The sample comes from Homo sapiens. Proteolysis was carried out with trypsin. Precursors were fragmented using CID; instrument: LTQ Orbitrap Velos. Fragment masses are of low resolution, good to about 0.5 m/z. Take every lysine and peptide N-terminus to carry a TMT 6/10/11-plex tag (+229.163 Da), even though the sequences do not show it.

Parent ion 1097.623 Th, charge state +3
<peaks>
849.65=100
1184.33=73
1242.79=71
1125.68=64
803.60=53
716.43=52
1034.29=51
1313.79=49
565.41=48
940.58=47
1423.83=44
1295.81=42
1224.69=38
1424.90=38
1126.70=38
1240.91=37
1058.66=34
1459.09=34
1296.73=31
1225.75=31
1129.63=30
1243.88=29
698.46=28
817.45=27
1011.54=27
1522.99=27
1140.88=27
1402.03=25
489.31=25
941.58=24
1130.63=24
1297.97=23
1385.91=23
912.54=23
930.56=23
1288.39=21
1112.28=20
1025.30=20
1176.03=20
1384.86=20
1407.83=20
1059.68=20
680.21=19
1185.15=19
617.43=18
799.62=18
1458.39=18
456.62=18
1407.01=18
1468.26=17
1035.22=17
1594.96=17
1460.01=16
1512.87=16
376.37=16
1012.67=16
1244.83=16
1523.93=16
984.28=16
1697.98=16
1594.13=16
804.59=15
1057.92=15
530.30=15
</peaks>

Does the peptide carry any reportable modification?
No, there is none to report.

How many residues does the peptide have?
Number of residues: 28.

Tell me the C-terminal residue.
Lysine, symbol K.

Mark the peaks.
376.37 -> y1 | 489.31 -> y2 | 530.30 -> b3 | 565.41 -> b9++ | 617.43 -> b4 | 698.46 -> b5-H2O or y4-H2O | 716.43 -> b5 or y4 | 803.60 -> y5 | 804.59 -> y5 M+1 | 817.45 -> b6 | 849.65 -> b15++ | 912.54 -> b7-H2O | 930.56 -> b7 | 940.58 -> y6 | 941.58 -> y6 M+1 | 1011.54 -> y7 | 1012.67 -> y7 M+1 | 1025.30 -> y18++ or b19-H2O++ | 1034.29 -> b19++ | 1058.66 -> b8 | 1059.68 -> b8 M+1 | 1125.68 -> y8 | 1126.70 -> y8 M+1 | 1129.63 -> b9 | 1130.63 -> b9 M+1 | 1140.88 -> b21++ | 1176.03 -> b22++ | 1224.69 -> y9 | 1225.75 -> y9 M+1 | 1242.79 -> b10 | 1243.88 -> b10 M+1 | 1288.39 -> y23++ or b24++ | 1295.81 -> y10 | 1296.73 -> y10 M+1 | 1313.79 -> b11 | 1384.86 -> b12 | 1402.03 -> b26++ | 1407.83 -> y26-H2O++ | 1423.83 -> y11 | 1424.90 -> y11 M+1 | 1458.39 -> b27++ or y27-H2O++ | 1512.87 -> b13 | 1522.99 -> y12 | 1523.93 -> y12 M+1 | 1697.98 -> b15

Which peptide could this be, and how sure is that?
QTASVTLQAIAAQNAAVQAVNAHSNILK [firm, 99%]

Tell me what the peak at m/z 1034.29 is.
The peak at m/z 1034.29 comes from b19++, that is, the first 19 residues (QTASVTLQAIAAQNAAVQA), charge 2+.

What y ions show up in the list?
y1, y2, y5, y6, y7, y8, y9, y10, y11 and y12.

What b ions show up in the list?
b3, b4, b6, b7, b8, b9, b10, b11, b12, b13, b15, b19, b21, b22 and b26.